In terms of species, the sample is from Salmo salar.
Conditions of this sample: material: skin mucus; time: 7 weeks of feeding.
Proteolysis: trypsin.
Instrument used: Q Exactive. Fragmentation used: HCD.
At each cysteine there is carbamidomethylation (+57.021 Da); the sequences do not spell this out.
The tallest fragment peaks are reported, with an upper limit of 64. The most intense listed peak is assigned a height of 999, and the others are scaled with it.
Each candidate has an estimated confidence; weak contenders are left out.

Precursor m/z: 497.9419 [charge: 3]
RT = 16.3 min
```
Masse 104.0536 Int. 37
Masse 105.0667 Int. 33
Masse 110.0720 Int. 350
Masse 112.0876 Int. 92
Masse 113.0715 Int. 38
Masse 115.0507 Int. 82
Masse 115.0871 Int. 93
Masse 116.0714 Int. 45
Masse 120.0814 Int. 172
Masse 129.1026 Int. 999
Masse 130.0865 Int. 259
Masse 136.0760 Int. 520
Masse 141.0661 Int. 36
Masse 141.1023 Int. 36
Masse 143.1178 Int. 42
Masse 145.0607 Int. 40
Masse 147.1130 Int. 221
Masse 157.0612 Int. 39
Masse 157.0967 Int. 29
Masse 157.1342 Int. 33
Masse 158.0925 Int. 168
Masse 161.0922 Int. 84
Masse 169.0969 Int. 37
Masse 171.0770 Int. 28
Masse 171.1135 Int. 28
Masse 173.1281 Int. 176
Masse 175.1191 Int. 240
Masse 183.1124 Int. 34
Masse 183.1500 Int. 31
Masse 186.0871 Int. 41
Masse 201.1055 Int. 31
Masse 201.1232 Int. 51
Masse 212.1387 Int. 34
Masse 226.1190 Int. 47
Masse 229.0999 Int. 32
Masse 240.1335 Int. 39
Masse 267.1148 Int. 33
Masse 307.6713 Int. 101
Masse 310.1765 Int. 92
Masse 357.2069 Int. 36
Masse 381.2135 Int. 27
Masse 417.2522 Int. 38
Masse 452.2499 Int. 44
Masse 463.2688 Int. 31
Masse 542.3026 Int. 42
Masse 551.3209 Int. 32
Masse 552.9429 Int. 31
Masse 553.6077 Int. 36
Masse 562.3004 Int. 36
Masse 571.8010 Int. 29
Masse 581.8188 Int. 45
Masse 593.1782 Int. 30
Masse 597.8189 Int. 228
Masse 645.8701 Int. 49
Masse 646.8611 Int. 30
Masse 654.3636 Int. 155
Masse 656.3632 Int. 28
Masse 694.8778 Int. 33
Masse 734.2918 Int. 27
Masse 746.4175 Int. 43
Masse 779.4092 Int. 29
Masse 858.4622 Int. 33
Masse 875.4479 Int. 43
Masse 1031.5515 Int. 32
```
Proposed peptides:
1) SNKQRVPMVAAYK - near certain, 99%
Mods: none; Formula: C65H110N20O18S; Matched intensity: 45%; Neutral mass: 1490.804 Da; Stretches of unproven order: S1-N2, Q4-R5, P7-M8
Fragment annotation: 129.1026 (y1-H2O), 136.0760 (imm. Y), 130.0865 (y1-NH3), 147.1130 (y1), 307.6713 (b5²⁺), 112.0876 (imm. R-NH3), 310.1765 (y2), 645.8701 (y11²⁺), 581.8188 (y10²⁺), 452.2499 (y4), 104.0536 (imm. M), 357.2069 (b6²⁺), 551.3209 (y5), 779.4092 (y7), 381.2135 (y3)